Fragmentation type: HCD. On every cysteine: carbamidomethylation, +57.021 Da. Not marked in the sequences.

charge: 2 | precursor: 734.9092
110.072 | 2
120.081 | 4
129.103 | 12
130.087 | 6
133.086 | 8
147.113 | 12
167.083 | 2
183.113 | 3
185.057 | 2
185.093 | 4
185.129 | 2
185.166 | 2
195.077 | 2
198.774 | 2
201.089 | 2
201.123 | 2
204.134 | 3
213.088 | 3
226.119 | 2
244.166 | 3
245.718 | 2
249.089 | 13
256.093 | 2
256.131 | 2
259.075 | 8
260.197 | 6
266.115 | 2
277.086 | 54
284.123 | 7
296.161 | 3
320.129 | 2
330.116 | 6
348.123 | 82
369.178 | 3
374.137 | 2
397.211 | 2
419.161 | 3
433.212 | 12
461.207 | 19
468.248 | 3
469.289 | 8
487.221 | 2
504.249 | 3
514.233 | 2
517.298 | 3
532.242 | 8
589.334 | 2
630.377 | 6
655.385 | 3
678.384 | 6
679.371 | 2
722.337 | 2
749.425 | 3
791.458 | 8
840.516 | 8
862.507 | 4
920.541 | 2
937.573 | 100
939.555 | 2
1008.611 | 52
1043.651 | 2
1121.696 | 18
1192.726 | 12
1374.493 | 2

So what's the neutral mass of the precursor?
1467.804 Da, where the mass equals 2 times (m/z − 1.00728).

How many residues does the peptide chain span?
Number of residues: 13.

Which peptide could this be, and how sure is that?
M(ox)EAIAPPLLQELK
Probability correct: 0.99

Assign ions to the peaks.
147.113 y1, 260.197 y2, 517.298 y4, 630.377 y5, 840.516 y7, 937.573 y8, 469.289 y8^2, 1008.611 y9, 1121.696 y10, 1192.726 y11, 277.086 b2, 348.123 b3, 461.207 b4, 532.242 b5, 129.103 y1-18, 130.087 y1-17, 920.541 y8-17, 213.088 b2-64, 259.075 b2-18, 284.123 b3-64, 330.116 b3-18, 397.211 b4-64, 468.248 b5-64, 514.233 b5-18, 249.089 a2, 320.129 a3, 433.212 a4, 504.249 a5, 185.129 int AI, 201.089 int EA, 678.384 int PPLLQE

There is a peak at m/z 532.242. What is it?
m/z 532.242: b5, the first 5 residues (MEAIA), charge 1+.

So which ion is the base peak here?
The ion y8 gives the peak at m/z 937.573; it corresponds to the last 8 residues (PPLLQELK), charge 1+.

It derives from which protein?
Fatty acid synthase (FASN, P49327), residues 687 to 699.